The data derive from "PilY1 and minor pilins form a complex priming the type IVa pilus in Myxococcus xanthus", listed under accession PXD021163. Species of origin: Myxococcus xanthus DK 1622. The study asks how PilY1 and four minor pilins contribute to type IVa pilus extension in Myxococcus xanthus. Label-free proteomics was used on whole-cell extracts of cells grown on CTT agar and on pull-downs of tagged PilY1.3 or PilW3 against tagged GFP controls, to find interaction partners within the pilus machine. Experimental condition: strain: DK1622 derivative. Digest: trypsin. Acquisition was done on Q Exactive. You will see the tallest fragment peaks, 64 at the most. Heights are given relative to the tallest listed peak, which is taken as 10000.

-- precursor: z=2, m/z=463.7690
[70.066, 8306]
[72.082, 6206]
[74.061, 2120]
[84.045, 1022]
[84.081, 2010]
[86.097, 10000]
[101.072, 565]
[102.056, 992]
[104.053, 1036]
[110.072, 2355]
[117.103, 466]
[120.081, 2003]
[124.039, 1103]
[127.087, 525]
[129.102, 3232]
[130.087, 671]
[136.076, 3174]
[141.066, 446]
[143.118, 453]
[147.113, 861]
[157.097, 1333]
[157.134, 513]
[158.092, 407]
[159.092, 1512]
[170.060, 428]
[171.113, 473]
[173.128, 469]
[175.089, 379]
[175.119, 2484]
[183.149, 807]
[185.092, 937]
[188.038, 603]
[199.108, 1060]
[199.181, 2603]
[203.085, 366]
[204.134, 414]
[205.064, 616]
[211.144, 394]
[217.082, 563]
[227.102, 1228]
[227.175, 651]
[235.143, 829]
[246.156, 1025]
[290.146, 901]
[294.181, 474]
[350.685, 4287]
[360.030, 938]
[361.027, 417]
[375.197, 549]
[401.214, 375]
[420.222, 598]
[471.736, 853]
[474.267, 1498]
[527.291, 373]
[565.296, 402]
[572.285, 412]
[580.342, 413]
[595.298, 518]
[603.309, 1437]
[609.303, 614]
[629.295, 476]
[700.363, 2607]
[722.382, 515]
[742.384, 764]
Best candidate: LLPEVEAR - almost certain, 99%
Modifications: none; Chemical formula: C41H71N11O13; Calculated monoisotopic mass: 925.5233 Da; Precursor mass error: +0.2 ppm; Cleavages seen: 6 of 7; Protein: Transcriptional regulator, TetR family (MXAN_6256, Q1CYY8); Organism: Myxococcus xanthus
Peak labels: 70.066 = immonium P | 72.082 = immonium V | 84.045 = immonium E-H2O | 86.097 = immonium L/I | 102.056 = immonium E | 158.092 = y1-NH3 | 175.119 = y1 | 183.149 = LP-CO internal | 199.108 = PE-CO internal | 199.181 = a2 | 211.144 = LP internal | 227.102 = PE internal | 227.175 = b2 | 246.156 = y2 | 350.685 = y6^2+ | 375.197 = y3 | 474.267 = y4 | 603.309 = y5 | 700.363 = y6